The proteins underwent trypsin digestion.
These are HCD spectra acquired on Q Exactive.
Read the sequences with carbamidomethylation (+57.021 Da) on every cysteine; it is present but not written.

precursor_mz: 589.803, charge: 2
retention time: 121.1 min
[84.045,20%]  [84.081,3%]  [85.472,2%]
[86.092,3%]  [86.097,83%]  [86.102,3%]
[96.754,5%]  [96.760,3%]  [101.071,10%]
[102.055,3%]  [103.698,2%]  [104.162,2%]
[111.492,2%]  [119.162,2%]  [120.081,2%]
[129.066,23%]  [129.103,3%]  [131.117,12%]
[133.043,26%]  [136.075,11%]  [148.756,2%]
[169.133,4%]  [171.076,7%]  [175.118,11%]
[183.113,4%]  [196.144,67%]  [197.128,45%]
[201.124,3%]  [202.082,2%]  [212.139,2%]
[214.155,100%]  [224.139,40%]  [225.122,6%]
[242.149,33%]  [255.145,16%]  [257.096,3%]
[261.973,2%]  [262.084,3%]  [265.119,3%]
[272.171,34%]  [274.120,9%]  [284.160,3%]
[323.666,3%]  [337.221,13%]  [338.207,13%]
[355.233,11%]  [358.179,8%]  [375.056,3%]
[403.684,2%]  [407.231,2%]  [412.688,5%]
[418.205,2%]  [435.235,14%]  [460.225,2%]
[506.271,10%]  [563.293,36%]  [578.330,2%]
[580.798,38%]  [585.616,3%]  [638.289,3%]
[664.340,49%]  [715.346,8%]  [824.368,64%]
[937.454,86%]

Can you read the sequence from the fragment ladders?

The precursor m/z of 589.803 at charge 2+ translates to a neutral mass of 1177.591 Da.

y series, read from the C-terminus, beginning at water plus a proton (19.018):
y1 175.118: +156.100 = R
y2 272.171: +97.053 = P
y3 435.235: +163.064 = Y
y4 506.271: +71.036 = A
y5 563.293: +57.022 = G
y6 664.340: +101.047 = T
y7 824.368: +160.028 = C(+57.02)
y8 937.454: +113.086 = L/I
What is left from the last y ion to MH+: 241.14 = a mass that would fit L/I + Q

Here is the b series, read from the N-terminus and starting from a proton (1.007):
b2 242.149: +241.142 = a mass that would fit L/I + Q
b3 355.233: +113.084 = L/I

From these steps alone: <gap 241.142>LCTGAYPR. L is written for L/I.

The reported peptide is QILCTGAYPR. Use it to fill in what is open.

The gap of 241.142 is QI, calculated 241.143.
Total: 1177.591 Da calculated, 1177.591 Da from the precursor.

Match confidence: 99%
Ions assigned: [(84.045, "Q-NH3 immonium"), (86.097, "L/I immonium"), (101.071, "a1"), (129.066, "GA internal"), (133.043, "C(cam) immonium"), (136.075, "Y immonium"), (175.118, "y1"), (214.155, "a2"), (224.139, "b2-H2O"), (225.122, "b2-NH3"), (242.149, "b2"), (255.145, "y2-NH3"), (262.084, "CT internal"), (272.171, "y2"), (274.120, "LC internal"), (323.666, "y6-H2O++"), (337.221, "b3-H2O"), (338.207, "b3-NH3"), (355.233, "b3"), (403.684, "y7-H2O++"), (412.688, "y7++"), (418.205, "y3-NH3"), (435.235, "y3"), (460.225, "y8-H2O++"), (506.271, "y4"), (563.293, "y5"), (580.798, "prec-H2O++"), (664.340, "y6"), (824.368, "y7"), (937.454, "y8")]